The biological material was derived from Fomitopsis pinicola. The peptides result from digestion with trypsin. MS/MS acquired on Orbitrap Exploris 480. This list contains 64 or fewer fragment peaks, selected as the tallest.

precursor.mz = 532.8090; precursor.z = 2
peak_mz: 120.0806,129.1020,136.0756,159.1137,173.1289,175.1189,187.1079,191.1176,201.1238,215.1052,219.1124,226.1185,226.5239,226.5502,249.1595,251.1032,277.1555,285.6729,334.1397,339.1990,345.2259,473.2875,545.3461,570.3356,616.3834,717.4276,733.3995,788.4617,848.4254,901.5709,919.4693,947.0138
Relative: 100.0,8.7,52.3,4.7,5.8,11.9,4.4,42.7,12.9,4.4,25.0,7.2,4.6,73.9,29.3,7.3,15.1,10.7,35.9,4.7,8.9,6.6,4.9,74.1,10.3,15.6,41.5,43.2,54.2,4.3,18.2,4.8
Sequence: YLATAAVLSR [near certain]
Monoisotopic mass: 1063.6026 Da
Intensity explained: 24%
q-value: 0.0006
Precursor neutral mass: 1063.603 Da
Annotation:
175.1189: y1
545.3461: y5
616.3834: y6
717.4276: y7
788.4617: y8
277.1555: b2
249.1595: a2
136.0756: imm Y
Probably mixed in: FADYPQLGR, charge 2, m/z 533.77; its peaks: b2 219.1124, b3 334.1397, y3 345.2259, y4 473.2875, y5 570.3356, y6 733.3995, y7 848.4254, y8 919.4693